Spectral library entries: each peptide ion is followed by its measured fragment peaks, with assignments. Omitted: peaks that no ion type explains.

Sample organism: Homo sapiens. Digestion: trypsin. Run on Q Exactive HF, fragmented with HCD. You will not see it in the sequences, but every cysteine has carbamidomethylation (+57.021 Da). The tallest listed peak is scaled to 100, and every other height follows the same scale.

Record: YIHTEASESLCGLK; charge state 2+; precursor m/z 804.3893
110.072	100	imm. H
129.102	12	y1-H2O
130.086	12	y1-NH3
133.043	6	imm. C(cam)
136.076	22	imm. Y
143.118	13	GL-CO internal
147.113	20	y1
171.113	8	GL internal
239.114	25	HT internal
249.160	23	a2
251.150	9	IH internal
317.218	13	y3
331.144	5	LCG internal
396.204	14	b3-H2O
414.214	44	b3
477.249	25	y4
515.263	7	b4
590.336	6	y5
644.303	5	b5
657.312	50	y12-H2O 2+
666.317	36	y12 2+
677.366	14	y6
795.388	8	precursor-H2O 2+
806.407	6	y7
893.438	14	y8
964.478	23	y9
1093.520	25	y10
1194.568	45	y11
1331.624	11	y12
Confidence in the match: confident

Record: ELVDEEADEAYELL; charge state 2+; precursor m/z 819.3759
102.055	21	a1
132.102	12	y1
136.076	100	imm. Y
213.160	4	LV internal
215.139	20	a2
225.123	4	b2-H2O
235.108	3	AY internal
243.134	19	b2
245.077	16	DE internal
245.186	30	y2
259.093	4	EE internal
265.119	4	YE-CO internal
293.113	23	YE internal
316.114	7	EAD internal
324.192	5	b3-H2O
356.107	3	DEE-H2O internal
374.119	12	DEE internal
439.218	4	b4-H2O
445.155	4	DEEA internal
473.187	3	VDEE internal
568.263	3	b5-H2O
697.303	6	b6-H2O
786.347	5	b7
901.380	7	b8
1012.410	5	b9-H2O
1030.418	11	b9
1101.456	15	b10
Confidence in the match: confident

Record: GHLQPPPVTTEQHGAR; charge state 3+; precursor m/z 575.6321
110.072	17	imm. H
167.093	40	a2
175.120	14	y1
195.088	100	b2
267.147	13	b5 2+
290.161	9	b3-H2O
308.172	69	b3
315.670	12	b6 2+
436.232	17	b4
440.236	10	y4
568.296	13	y5
596.807	46	y11 2+
798.392	12	y7
899.431	22	y8
1095.554	19	y10
1192.611	10	y11
Confidence in the match: confident

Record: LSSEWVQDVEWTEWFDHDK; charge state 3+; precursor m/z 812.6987
101.071	8	imm. Q
102.056	10	imm. E
120.081	15	imm. F
159.092	100	imm. W
173.129	34	a2
183.113	13	b2-H2O
200.103	11	y3 2+
201.123	28	b2
262.141	8	y2
270.144	7	b3-H2O
343.161	24	VQD internal
399.199	15	y3
403.162	12	SEW internal
514.229	10	y4
661.294	30	y5
847.374	30	y6
976.414	11	y7
1077.460	26	y8
1263.533	12	y9
Confidence in the match: confident

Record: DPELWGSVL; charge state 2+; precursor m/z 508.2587
102.056	6	imm. E
132.102	100	y1
159.092	21	imm. W
159.113	7	SV-CO internal
185.092	6	a2
187.108	5	SV internal
195.078	4	b2-H2O
213.087	17	b2
227.103	39	PE internal
231.170	7	y2
300.171	6	LW internal
314.134	5	a3
324.120	12	b3-H2O
331.141	6	WGS internal
340.187	24	PEL internal
342.129	87	b3
357.191	4	LWG internal
427.219	15	a4
437.204	4	b4-H2O
455.214	41	b4
526.264	9	PELW internal
583.289	5	PELWG internal
641.293	18	b5
698.315	8	b6
767.334	8	b7-H2O
785.346	8	b7
Confidence in the match: confident